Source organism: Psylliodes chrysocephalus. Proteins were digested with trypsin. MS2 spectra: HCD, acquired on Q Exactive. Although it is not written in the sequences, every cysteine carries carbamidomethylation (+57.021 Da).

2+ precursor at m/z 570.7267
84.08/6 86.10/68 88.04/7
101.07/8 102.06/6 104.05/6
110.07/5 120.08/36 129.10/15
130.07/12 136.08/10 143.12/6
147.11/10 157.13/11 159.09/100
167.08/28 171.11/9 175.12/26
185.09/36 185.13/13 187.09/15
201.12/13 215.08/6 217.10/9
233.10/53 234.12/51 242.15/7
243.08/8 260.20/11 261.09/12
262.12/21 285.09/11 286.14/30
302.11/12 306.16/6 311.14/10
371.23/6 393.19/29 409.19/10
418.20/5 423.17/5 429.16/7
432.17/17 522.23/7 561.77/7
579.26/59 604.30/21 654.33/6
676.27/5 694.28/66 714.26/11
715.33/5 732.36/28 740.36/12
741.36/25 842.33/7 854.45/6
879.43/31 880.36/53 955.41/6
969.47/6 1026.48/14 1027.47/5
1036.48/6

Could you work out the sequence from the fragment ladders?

The precursor is at m/z 570.7267, its charge is 2+, and its neutral mass is 1139.439 Da.

y series read C-terminus first; origin at water plus a proton (19.018):
y1 175.12: +156.10 = R
y2 306.16: +131.04 = M
y3 393.19: +87.03 = S
y4 522.23: +129.04 = E
y5 579.26: +57.03 = G
y6 694.28: +115.02 = D
y7 880.36: +186.08 = W
Last y ion to MH+: 260.09 = tentatively E + M, order unknown

Partial sequence: (260.09 Da)WDGESMR.

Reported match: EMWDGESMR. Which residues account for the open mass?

The gap of 260.09 is EM, calculated 260.083.
Whole peptide: calculated 1139.438 Da, measured 1139.439.

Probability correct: 0.99
Interpreted peaks:
88.04	imm(D)
102.06	a1
104.05	imm(M)
159.09	imm(W)
175.12	y1
233.10	a2
243.08	b2-H2O
261.09	b2
306.16	y2
393.19	y3
429.16	b3-H2O
432.17	y7-NH3^2
522.23	y4
579.26	y5
676.27	y6-H2O
694.28	y6
880.36	y7